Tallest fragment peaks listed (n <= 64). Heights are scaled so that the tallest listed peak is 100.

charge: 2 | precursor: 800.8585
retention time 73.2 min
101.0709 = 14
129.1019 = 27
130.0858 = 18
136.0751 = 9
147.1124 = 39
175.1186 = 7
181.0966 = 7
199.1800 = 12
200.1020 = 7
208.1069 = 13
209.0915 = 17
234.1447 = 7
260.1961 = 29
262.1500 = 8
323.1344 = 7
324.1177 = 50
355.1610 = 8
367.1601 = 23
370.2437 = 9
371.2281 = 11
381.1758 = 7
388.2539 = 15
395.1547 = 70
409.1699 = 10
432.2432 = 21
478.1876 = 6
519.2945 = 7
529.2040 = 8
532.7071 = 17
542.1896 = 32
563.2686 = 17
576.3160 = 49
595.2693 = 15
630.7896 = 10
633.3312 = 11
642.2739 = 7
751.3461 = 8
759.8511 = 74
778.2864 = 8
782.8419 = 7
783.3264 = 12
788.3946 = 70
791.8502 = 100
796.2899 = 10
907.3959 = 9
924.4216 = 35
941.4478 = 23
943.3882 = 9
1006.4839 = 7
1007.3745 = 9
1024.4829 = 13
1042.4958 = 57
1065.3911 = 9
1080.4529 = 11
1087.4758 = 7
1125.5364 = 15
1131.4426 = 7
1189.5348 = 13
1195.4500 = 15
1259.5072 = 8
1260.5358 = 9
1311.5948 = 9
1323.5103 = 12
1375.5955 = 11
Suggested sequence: QPDAM[Oxidation]TH[Oxidation]PDGMQIK
Match confidence: confident, 99%
Mods: oxidation on M5 and oxidation on H7; Molecular formula: C65H105N19O24S2; Theoretical neutral mass: 1599.7021 Da; Precursor error: +0.2 ppm; Intensity explained: 72%; Protein match: Cyclic AMP receptor protein (VC_2614, Q9KNW6); Protein positions: 154-167; Precursor neutral mass: 1599.702 Da
Labelled peaks: 101.07 is a1, 129.10 is y1-H2O, 130.09 is y1-NH3, 147.11 is y1, 208.11 is b2-H2O, 209.09 is b2-NH3, 260.20 is y2, 323.13 is b3-H2O, 324.12 is b3-NH3, 370.24 is y3-H2O, 371.23 is y3-NH3, 388.25 is y3, 395.15 is b4-NH3, 519.29 is y4, 529.20 is int(PDGMQ), 532.71 is b10-H2O 2+, 542.19 is b5-NH3, 563.27 is y10-CH4SO 2+, 576.32 is y5, 595.27 is y10 2+, 630.79 is y11 2+, 788.39 is y7, 791.85 is p-H2O 2+, 796.29 is b7-NH3, 924.42 is y8-NH3, 941.45 is y8, 1024.48 is y9-H2O, 1042.50 is y9, 1065.39 is b10-NH3, 1125.54 is y10-CH4SO, 1189.53 is y10, 1195.45 is b11-H2O, 1311.59 is y12-CH4SO, 1323.51 is b12-H2O, 1375.60 is y12

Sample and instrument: The sample comes from Vibrio cholerae O1 biovar El Tor str. N16961. Sample details: material: cell lysate immunoprecipitate; genotype: wild type with SPA-tagged vcdP over-expression plasmid; treatment: anti-FLAG pull-down; medium: LB; time: mid-log phase. Enzyme used for proteolysis: trypsin. MS/MS on Q Exactive Plus, fragmentation by HCD.